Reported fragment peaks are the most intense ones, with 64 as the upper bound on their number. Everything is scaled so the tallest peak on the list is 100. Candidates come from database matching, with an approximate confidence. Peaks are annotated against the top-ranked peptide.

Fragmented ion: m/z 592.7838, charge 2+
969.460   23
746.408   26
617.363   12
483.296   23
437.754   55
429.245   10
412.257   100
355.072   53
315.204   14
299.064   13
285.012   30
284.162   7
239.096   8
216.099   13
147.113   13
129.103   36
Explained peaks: 412.26 y4; 129.10 y1-H2O; 483.30 y5; 969.46 y9; 315.20 y3; 216.10 b2; 147.11 y1
Matches:
1) SQNNEEAPPAK, 99%
Modified residues: none; Elemental formula: C48H77N15O20; Calculated monoisotopic mass: 1183.5469 Da; Precursor mass error: +5.2 ppm; Bonds covered: 5 of 10; Measured neutral mass: 1183.553 Da; Order taken from the database: S1-Q2, N3-E6, P9-A10

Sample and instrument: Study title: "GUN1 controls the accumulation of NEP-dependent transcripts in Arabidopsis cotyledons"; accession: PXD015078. Sample from Arabidopsis thaliana. Conditions of this sample: strain: Col-0; genotype: wild type; material: seedlings (cotyledons); treatment: lincomycin; time: 6 days after sowing; extract: soluble protein fraction. Proteins were digested with trypsin. What were the spectra measured on? Q Exactive.